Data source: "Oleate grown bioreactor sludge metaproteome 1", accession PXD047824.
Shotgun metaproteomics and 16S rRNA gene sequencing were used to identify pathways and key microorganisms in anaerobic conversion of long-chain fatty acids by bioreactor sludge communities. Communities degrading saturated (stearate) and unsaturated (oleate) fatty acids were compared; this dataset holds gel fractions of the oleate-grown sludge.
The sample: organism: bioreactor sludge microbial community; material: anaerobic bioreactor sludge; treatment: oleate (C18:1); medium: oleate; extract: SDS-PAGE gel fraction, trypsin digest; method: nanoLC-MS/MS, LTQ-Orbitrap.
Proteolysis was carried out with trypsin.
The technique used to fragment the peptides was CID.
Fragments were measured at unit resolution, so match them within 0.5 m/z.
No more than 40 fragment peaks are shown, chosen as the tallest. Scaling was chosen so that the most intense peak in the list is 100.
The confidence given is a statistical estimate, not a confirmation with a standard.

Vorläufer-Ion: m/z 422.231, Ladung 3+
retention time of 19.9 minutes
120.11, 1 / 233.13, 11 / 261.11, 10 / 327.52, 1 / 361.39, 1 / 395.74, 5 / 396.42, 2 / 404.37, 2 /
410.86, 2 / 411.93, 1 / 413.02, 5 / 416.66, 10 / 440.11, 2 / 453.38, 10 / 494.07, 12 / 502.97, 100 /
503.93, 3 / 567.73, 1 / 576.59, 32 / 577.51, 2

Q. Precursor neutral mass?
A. First m/z − 1.00728, then × 3: 1263.671 Da.

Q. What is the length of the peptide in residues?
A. Its length is 10 residues.

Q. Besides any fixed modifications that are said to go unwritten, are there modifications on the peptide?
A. No modification to report.

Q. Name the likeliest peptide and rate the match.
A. IFVDHEHLVR 99%

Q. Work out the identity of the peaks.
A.
  395.74 y6++
  453.38 y7++
  502.97 y8++
  576.59 y9++
  261.11 b2
  233.13 a2
  494.07 y8-H2O++ or y8-NH3++
  416.66 precursor-H2O+++

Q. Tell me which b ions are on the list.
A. b2.

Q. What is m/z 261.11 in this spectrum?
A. The peak at m/z 261.11 belongs to b2, i.e. the first 2 residues (IF), charge 1+.